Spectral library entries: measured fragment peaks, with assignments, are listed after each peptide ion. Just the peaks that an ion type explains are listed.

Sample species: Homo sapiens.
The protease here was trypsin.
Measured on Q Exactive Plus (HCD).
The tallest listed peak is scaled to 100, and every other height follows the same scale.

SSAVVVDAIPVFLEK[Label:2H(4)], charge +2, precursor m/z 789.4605
151.139;6 "y1", 157.061;12 "b2-H2O", 159.077;3 "internal-SA", 169.134;4 "internal-PV-CO", 171.113;8 "internal-AV", 171.149;9 "internal-VV-CO", 175.071;3 "b2", 185.129;3 "internal-AI"
197.129;7 "internal-PV", 199.145;10 "internal-VV", 228.098;76 "b3-H2O", 246.109;64 "b3", 258.146;5 "internal-SAV", 261.160;3 "internal-FL", 262.170;4 "y2-H2O", 270.181;4 "internal-AVV"
280.182;3 "y2", 286.141;6 "internal-VDA", 300.156;10 "internal-DAI", 314.170;4 "internal-VVD", 317.182;34 "a4", 327.167;13 "b4-H2O", 344.197;19 "internal-PVF", 345.177;69 "b4"
357.214;4 "internal-SAVV", 385.208;11 "internal-VVDA", 393.266;9 "y3", 399.225;13 "internal-VDAI", 416.251;10 "a5", 426.235;10 "b5-H2O", 444.247;25 "b5", 457.279;12 "internal-IPVF"
540.334;21 "y4", 586.323;13 "internal-PVFLE", 639.395;2 "y5", 718.446;3 "y6-H2O", 729.385;3 "b8", 736.455;100 "y6", 849.537;13 "y7", 920.574;15 "y8"
1035.607;38 "y9", 1134.673;50 "y10", 1233.744;27 "y11", 1332.808;3 "y12"
Assignment confidence: confident, 99%

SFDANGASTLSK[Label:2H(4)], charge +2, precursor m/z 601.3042
133.128;4 "y1-H2O", 134.112;3 "y1-NH3", 151.138;4 "y1", 207.113;100 "a2", 216.099;2 "internal-GAS", 220.159;2 "y2-H2O", 235.108;21 "b2", 238.169;8 "y2"
243.107;3 "internal-ANG", 350.135;23 "b3", 351.254;6 "y3", 452.303;4 "y4", 539.337;7 "y5", 610.375;4 "y6", 667.395;17 "y7", 764.410;3 "y8-NH3"
781.437;17 "y8", 835.454;3 "y9-NH3", 852.477;14 "y9", 949.486;4 "y10-H2O", 950.482;5 "y10-NH3", 967.501;30 "y10"
Assignment confidence: confident, 99%